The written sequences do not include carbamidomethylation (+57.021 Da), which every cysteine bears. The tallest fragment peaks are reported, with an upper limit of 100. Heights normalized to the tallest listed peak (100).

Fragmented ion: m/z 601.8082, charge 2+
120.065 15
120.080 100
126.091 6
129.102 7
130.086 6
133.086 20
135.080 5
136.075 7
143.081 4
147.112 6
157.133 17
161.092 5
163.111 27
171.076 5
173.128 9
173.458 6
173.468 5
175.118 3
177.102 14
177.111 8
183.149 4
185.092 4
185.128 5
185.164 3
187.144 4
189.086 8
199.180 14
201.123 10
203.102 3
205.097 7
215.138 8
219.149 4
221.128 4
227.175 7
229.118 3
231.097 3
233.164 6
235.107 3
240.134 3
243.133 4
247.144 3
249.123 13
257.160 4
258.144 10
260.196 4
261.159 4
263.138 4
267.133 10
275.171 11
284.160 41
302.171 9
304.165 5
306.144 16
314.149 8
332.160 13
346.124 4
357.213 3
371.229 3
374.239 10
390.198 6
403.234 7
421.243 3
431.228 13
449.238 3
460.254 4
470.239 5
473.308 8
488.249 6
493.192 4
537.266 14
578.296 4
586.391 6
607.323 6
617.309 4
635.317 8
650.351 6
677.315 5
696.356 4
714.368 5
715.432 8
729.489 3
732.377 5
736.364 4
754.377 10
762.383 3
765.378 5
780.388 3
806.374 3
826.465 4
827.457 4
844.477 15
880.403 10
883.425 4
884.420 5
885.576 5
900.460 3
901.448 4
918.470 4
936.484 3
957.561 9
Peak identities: y1+ +T = 120.065 | y2+ +F = 267.133 | y7+ = 754.377 | y8+ +F = 901.448 | b2+ +ST = 189.086 | b3+ +I = 302.171 | b4+ +F = 449.238 | b7+ +PSF = 780.388 | b9+ +VG = 936.484 | y2-H2O+ = 249.123 | y3-H2O+ = 306.144 | y7-H2O+ = 736.364 | y8-H2O+ = 883.425 | b2-H2O+ = 171.076 | b3-H2O+ = 284.160 | b4-H2O+ = 431.228 | b7-H2O+ = 762.383 | b9-H2O+ = 918.470 | a2+ = 161.092 | a4+ = 421.243 | internal FVG = 304.165 | internal FPS-H2O = 314.149 | internal FPS = 332.160 | internal PSFVG = 488.249 | internal PSFVGF = 635.317 | imm(F) = 120.080
Plausible peptides:
* STIFPSFVGFT (0.99)
Mods: none; Formula: C59H83N11O16; Monoisotopic mass: 1201.6019 Da; Precursor mass error: -0.1 ppm; Matched intensity: 40%; Backbone bonds with an ion: 6 of 10; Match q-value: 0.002; Neutral mass: 1201.602 Da; Specificity: one end was not made by the enzyme; Order not fixed by the main ion series: S1-T2, P5-F7, V8-G9

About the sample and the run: The digestion used trypsin. Acquisition: HCD on Orbitrap Fusion.